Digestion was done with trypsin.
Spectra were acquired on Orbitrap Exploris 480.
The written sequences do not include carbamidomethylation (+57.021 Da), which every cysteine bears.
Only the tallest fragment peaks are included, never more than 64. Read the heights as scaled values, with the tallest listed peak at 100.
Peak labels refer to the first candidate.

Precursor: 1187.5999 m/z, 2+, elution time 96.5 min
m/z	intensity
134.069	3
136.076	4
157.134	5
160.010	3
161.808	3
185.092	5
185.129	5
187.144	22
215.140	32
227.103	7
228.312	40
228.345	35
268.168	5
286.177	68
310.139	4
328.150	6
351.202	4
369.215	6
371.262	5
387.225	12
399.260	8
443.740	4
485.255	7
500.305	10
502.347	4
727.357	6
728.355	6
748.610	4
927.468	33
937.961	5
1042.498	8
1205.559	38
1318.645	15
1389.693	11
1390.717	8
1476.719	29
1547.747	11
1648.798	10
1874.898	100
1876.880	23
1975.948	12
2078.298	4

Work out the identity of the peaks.
485.255 y3 +YFR; 727.357 y5 +NQ; 927.468 y7 +SI; 1042.498 y8 +D; 1205.559 y9 +Y; 1318.645 y10 +I; 1389.693 y11 +A; 1476.719 y12 +S; 1547.747 y13 +A; 1648.798 y14 +T; 1874.898 y16 +PE; 937.961 y16++; 1975.948 y17 +T; 215.140 b2 +TI; 286.177 b3 +A; 399.260 b4 +I; 500.305 b5 +T; 268.168 b3-H2O; 187.144 a2; 157.134 internal-IA-CO; 185.129 internal-IA; 227.103 internal-PE; 310.139 internal-TPE-H2O; 328.150 internal-TPE; 136.076 imm Y

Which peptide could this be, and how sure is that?
TIAITPETASAIYDSINQYFR (confidence 99%)

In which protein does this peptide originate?
Uncharacterized protein (NCTC10529_01597, A0AAX2J5V4), residues 156 to 176.

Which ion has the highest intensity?
The peak at m/z 1874.898 is assigned to y16, which represents the last 16 residues (PETASAIYDSINQYFR), charge 1+.

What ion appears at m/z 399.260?
At m/z 399.260 the ion is b4, which denotes the first 4 residues (TIAI), charge 1+.